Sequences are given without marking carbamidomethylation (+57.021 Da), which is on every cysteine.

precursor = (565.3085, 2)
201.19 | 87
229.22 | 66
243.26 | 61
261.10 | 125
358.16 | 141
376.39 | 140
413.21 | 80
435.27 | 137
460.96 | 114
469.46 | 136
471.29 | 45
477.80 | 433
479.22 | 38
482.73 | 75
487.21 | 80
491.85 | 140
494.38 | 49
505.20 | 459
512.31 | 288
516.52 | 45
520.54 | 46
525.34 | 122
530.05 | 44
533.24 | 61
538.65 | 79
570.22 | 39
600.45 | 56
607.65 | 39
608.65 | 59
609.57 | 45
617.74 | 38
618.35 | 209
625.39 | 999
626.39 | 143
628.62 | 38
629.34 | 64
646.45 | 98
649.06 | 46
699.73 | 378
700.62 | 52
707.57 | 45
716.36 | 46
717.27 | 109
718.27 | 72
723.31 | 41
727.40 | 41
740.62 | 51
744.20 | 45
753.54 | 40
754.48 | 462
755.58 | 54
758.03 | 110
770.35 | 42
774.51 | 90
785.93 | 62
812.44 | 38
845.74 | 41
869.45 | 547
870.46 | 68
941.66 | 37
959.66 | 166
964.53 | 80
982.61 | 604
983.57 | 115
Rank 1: GLNKVLEDLE
Assignment confidence: 0.99
Chemical formula: C49H84N12O18
Calculated monoisotopic mass: 1128.6027 Da
Share of listed intensity explained: 60%
Bond coverage: 7 of 9
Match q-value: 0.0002
Organism: Schizosaccharomyces pombe
Measured neutral mass: 1128.602 Da
Stretches of unproven order: G1-L2, N3-K4
What each peak is: 261.10 (y2+), 505.20 (y4+), 618.35 (y5+), 717.27 (y6+), 959.66 (y8+), 413.21 (b4+), 512.31 (b5+), 625.39 (b6+), 754.48 (b7+), 869.45 (b8+), 435.27 (b8++), 982.61 (b9+), 491.85 (b9++), 358.16 (y3-H2O+), 487.21 (y4-H2O+), 494.38 (b5-H2O+), 964.53 (b9-H2O+), 626.39 (b6+ 13C), 755.58 (b7+ 13C), 870.46 (b8+ 13C), 983.57 (b9+ 13C)

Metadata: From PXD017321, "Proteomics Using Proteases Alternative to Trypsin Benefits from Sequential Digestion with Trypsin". This sample is of Schizosaccharomyces pombe OY26 origin. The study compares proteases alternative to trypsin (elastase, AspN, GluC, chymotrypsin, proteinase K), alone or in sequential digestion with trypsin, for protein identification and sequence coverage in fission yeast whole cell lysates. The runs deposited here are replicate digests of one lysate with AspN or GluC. Conditions of this sample: strain: oy26; material: whole cell lysate; extract: in-gel digest with GluC. The proteins underwent Glu-C digestion. Instrument = LTQ Orbitrap Elite; fragmentation = CID. The fragment scans are low resolution (about ±0.5 m/z).